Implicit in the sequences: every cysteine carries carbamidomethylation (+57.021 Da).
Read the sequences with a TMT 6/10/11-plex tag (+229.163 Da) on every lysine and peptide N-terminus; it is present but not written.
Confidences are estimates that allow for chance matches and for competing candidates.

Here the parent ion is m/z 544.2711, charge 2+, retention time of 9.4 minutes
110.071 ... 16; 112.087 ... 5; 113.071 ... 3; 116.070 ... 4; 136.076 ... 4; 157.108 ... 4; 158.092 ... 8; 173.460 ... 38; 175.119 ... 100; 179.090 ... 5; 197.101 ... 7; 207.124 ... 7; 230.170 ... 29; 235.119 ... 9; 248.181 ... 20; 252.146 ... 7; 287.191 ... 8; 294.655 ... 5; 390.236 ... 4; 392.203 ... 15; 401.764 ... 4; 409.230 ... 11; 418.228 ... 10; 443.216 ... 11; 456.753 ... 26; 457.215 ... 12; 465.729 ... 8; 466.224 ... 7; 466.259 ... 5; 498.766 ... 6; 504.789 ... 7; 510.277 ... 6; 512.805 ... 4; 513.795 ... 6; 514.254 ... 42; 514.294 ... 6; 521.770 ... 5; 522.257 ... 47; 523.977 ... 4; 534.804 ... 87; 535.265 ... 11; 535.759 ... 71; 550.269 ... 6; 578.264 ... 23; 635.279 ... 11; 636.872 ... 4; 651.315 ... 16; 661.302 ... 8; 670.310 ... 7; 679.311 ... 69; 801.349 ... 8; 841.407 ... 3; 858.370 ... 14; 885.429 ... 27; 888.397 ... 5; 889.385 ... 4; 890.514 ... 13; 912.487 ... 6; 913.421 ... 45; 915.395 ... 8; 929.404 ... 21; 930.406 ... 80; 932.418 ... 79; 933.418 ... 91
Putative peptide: GMCTPHR 0.98
PTMs: only the fixed ones
Chemical formula: C41[13C]4H75N14[15N]O12S2
Matched intensity: 42%
Bonds covered: 5 of 6
Stretches of unproven order: P5-H6
Interpreted peaks: 175.12 = y1; 409.23 = y3; 510.28 = y4; 670.31 = y5; 801.35 = y6; 287.19 = b1; 418.23 = b2; 578.26 = b3; 679.31 = b4; 913.42 = b6; 457.22 = b6^2; 157.11 = y1-H2O; 158.09 = y1-NH3; 392.20 = y3-NH3; 661.30 = b4-H2O; 390.24 = a2; 550.27 = a3; 651.32 = a4; 885.43 = a6; 535.27 = p-H2O^2; 535.76 = p-NH3^2; 110.07 = imm. H; 112.09 = imm. R-NH3; 230.17 = cleaved tag

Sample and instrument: Sample origin: Homo sapiens. Sample conditions: material: sperm from semen; clinical group: normal. Enzyme used for proteolysis: trypsin. Tandem mass spectra were obtained on Orbitrap Fusion by means of HCD fragmentation.